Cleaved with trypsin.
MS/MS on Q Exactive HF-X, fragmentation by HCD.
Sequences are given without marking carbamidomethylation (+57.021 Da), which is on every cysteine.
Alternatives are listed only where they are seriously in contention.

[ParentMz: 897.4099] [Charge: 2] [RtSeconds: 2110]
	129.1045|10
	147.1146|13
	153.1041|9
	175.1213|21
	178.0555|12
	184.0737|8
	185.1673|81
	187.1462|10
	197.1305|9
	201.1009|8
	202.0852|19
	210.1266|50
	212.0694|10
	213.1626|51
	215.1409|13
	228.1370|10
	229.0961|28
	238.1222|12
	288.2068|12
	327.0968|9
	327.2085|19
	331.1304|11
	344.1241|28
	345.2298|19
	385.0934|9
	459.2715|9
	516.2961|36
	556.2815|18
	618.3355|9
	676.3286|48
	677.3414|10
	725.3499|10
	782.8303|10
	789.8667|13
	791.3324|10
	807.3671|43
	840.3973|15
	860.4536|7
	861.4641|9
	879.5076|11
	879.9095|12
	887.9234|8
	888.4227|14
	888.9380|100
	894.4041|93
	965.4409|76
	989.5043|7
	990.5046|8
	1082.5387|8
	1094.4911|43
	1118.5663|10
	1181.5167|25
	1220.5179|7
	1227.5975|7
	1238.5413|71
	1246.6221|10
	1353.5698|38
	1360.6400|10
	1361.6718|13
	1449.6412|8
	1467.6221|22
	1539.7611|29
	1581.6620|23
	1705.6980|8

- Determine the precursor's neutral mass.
  That works out to 1792.805 Da: (m/z − 1.00728) × 2.

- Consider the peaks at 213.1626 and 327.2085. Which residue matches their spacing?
  The interval measures 114.0459 and matches asparagine (N), residue mass 114.0429.

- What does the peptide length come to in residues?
  17 residues in total.

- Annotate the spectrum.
  894.40: y8, 185.17: a2, 965.44: y9, 1238.54: y12, 213.16: b2, 676.33: y6, 1094.49: y10, 807.37: y7, 1353.57: y13, 516.30: y5, 344.12: int. NND, 229.10: int. NN, 1181.52: y11, 1581.66: y15, 1467.62: y14, 175.12: y1, 327.21: b3, 345.23: y3, 556.28: b5, 288.21: y2, 228.14: int. IN, 791.33: y15²⁺, 459.27: y4, 201.10: int. NN-CO

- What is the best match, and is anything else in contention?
  VINNDGSEASMCGNGLR
Assignment confidence: almost certain

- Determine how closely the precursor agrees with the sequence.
  We calculate m/z 897.3989, so the error is +12.3 ppm.